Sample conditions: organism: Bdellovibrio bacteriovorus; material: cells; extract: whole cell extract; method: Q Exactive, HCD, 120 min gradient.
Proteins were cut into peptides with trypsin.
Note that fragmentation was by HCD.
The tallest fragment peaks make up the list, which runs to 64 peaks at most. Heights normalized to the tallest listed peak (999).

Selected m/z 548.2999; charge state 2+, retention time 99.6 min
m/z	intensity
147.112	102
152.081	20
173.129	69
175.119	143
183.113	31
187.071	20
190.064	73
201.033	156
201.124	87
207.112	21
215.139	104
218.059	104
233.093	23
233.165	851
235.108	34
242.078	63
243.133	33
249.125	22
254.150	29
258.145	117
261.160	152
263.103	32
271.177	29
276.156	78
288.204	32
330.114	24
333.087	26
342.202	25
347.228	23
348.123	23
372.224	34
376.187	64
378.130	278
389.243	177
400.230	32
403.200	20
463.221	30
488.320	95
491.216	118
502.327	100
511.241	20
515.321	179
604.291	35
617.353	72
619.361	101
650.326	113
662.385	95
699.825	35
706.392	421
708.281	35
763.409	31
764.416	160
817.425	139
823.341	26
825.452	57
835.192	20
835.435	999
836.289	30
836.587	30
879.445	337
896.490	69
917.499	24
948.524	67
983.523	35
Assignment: FIESMVTIR - high
Chemical formula: C49H82N12O14S
Calculated monoisotopic mass: 1094.5794 Da
Error: +5.3 ppm
Bond coverage: 7 of 8
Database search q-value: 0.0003
Protein: Glycine dehydrogenase (decarboxylating) (gcvP, Q6MPZ6)
Taxon: Bdellovibrio bacteriovorus
Precursor neutral mass: 1094.585 Da
What each peak is:
| m/z | ion |
|---|---|
| 173.129 | int. VT-CO |
| 175.119 | y1 |
| 183.113 | int. VT-H2O |
| 201.124 | int. VT |
| 215.139 | int. TI |
| 233.165 | a2 |
| 243.133 | int. IE |
| 261.160 | b2 |
| 271.177 | y2-NH3 |
| 288.204 | y2 |
| 330.114 | int. ESM-H2O |
| 348.123 | int. ESM |
| 372.224 | y3-NH3 |
| 488.320 | y4 |
| 619.361 | y5 |
| 706.392 | y6 |
| 817.425 | y7-H2O |
| 835.435 | y7 |
| 948.524 | y8 |